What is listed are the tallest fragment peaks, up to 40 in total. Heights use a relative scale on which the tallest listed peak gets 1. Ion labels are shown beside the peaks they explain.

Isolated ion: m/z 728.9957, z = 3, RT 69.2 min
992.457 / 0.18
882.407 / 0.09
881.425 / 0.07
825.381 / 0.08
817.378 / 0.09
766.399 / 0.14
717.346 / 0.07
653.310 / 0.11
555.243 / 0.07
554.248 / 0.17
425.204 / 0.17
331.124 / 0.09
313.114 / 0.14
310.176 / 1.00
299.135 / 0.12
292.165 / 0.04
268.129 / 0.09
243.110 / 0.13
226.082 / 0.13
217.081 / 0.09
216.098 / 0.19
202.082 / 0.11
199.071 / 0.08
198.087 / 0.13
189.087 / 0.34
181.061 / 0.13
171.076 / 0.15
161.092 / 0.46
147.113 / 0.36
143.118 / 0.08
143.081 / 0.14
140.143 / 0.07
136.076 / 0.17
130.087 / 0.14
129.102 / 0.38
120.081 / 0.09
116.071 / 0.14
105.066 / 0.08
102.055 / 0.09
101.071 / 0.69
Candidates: none found
Neutral mass: 2183.965 Da

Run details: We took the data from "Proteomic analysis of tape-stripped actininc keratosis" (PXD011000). The sample was prepared from Homo sapiens. Conditions of this sample: material: skin stratum corneum (tape strip); clinical group: normal skin. Protease used: trypsin. The peptide ions were fragmented by HCD; the mass spectrometer was Q Exactive.